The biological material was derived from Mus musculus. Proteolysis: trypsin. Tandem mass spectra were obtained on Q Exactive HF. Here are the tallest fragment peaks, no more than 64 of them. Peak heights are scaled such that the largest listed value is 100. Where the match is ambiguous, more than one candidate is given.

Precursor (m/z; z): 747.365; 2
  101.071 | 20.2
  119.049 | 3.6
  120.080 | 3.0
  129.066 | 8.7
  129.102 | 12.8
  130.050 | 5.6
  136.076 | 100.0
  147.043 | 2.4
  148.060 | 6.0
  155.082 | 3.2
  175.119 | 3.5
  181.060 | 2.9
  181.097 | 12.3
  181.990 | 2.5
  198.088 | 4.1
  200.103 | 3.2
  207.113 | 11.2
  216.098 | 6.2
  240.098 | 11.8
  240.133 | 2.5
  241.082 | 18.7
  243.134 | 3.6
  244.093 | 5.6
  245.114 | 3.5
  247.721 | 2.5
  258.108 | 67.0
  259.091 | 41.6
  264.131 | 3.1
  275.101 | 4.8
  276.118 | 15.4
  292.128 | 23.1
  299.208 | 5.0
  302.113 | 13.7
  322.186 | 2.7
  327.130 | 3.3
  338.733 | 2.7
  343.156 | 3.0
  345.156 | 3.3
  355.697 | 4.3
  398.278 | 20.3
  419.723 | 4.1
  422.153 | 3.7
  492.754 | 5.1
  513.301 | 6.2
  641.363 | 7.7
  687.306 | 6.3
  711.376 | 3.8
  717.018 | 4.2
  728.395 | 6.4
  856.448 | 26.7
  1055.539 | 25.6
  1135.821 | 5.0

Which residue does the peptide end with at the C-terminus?
Glutamate (E).

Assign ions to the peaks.
immonium Q = 101.07, y1-H2O = 130.05, immonium Y = 136.08, y1 = 148.06, QS-H2O internal = 198.09, QA internal = 200.10, QS internal = 216.10, DQ internal = 244.09, y2-H2O = 258.11, y2-NH3 = 259.09, y2 = 276.12, YQ internal = 292.13, b3 = 299.21, b7-H2O++ = 355.70, b4 = 398.28, b8-H2O++ = 419.72, y3-NH3 = 422.15, b9++ = 492.75, b5 = 513.30, b6 = 641.36, b7-NH3 = 711.38, b7 = 728.40, b8 = 856.45, b10 = 1055.54

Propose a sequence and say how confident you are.
KGIVDQSQQAYQE, 0.99

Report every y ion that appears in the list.
y1 and y2.